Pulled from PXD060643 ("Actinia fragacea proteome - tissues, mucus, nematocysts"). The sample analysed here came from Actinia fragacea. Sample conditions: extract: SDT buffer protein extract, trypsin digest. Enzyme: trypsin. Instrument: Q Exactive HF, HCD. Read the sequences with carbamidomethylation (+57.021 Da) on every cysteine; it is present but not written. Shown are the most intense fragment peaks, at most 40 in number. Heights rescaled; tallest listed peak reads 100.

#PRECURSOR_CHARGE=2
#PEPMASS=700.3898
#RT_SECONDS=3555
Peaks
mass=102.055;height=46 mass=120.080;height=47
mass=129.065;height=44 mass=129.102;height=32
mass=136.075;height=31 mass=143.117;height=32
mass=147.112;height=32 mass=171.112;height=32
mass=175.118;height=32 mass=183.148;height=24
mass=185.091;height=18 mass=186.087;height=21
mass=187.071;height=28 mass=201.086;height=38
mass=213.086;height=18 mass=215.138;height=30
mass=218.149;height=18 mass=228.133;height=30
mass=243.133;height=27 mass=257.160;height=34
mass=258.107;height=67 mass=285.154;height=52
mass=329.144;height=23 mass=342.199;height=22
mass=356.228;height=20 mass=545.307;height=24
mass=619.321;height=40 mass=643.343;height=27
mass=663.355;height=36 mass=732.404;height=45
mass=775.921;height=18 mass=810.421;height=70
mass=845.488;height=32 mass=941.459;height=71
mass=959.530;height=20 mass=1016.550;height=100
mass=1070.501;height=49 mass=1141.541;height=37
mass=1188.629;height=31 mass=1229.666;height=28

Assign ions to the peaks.
y1-H2O 129.102; a2 143.117; y1 147.112; b2 171.112; int(AGG) 186.087; y2 218.149; b3 228.133; a4 257.160; b4 285.154; y5 619.321; y6 732.404; y7 845.488; y8 959.530; y9 1016.550; y12 1229.666

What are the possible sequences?
VAGGVGNLLCQLAK 0.99

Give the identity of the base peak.
What appears at m/z 1016.550 is y9, namely the last 9 residues (GNLLCQLAK), charge 1+.

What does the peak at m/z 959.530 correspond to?
Peak m/z 959.530 -> y8: the last 8 residues (NLLCQLAK), charge 1+.